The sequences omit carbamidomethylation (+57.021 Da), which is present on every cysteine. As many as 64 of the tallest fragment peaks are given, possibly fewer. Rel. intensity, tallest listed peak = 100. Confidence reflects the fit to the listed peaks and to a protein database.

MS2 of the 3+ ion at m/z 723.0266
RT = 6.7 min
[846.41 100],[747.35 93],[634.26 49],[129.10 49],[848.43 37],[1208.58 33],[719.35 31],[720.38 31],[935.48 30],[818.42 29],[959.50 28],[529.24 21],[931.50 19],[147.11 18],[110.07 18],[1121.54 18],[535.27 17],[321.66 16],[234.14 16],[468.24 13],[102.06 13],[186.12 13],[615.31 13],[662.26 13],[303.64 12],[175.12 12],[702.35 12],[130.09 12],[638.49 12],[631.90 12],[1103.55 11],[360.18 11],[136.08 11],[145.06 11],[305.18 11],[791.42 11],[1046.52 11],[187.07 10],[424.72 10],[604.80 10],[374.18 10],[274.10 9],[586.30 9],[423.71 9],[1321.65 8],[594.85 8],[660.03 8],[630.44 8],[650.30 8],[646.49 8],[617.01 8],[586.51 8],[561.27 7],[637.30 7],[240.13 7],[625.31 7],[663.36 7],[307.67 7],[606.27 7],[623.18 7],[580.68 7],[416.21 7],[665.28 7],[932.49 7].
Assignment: (ac)-SKDTCIVISGESGAGKTEASK
Est. probability: 99%
Mods: acetylation on the N-terminus; Explained intensity: 68%; Bond coverage: 15 of 20; Source protein: Unconventional myosin-Id (MYO1D, O94832); Residues: 93-113; Species: Homo sapiens
Marked peaks:
[846.41 100] = b7,[747.35 93] = b6,[634.26 49] = b5,[129.10 49] = y1-H2O,[848.43 37] = y9,[1208.58 33] = y13,[719.35 31] = unassigned,[720.38 31] = y7,[935.48 30] = y10,[818.42 29] = unassigned,[959.50 28] = b8,[529.24 21] = unassigned,[931.50 19] = unassigned,[147.11 18] = y1,[110.07 18] = unassigned,[1121.54 18] = y12,[535.27 17] = y5,[321.66 16] = unassigned,[234.14 16] = y2,[468.24 13] = y10++,[102.06 13] = a1,[186.12 13] = int GK,[615.31 13] = unassigned,[662.26 13] = unassigned,[303.64 12] = unassigned,[175.12 12] = unassigned,[702.35 12] = y15-NH3++,[130.09 12] = y1-NH3,[638.49 12] = unassigned,[631.90 12] = unassigned,[1103.55 11] = b10,[360.18 11] = unassigned,[136.08 11] = unassigned,[145.06 11] = int SG,[305.18 11] = y3,[791.42 11] = y8,[1046.52 11] = b9,[187.07 10] = int GE,[424.72 10] = y9++,[604.80 10] = y13++,[374.18 10] = b6++,[274.10 9] = int SGE,[586.30 9] = unassigned,[423.71 9] = b7++,[1321.65 8] = y14,[594.85 8] = unassigned,[660.03 8] = unassigned,[630.44 8] = unassigned,[650.30 8] = unassigned,[646.49 8] = unassigned,[617.01 8] = unassigned,[586.51 8] = unassigned,[561.27 7] = y12++,[637.30 7] = unassigned,[240.13 7] = b2-H2O,[625.31 7] = unassigned,[663.36 7] = y6,[307.67 7] = unassigned,[606.27 7] = unassigned,[623.18 7] = unassigned,[580.68 7] = unassigned,[416.21 7] = y4-H2O,[665.28 7] = unassigned,[932.49 7] = unassigned.

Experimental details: The sample material stems from Homo sapiens. Sample details: material: peripheral blood mononuclear cells; treatment: inflammatory stimulation; extract: nuclear proteins; method: Q Exactive LC-MS/MS. The protein sample was treated with trypsin for digestion. Ion dissociation was performed by HCD.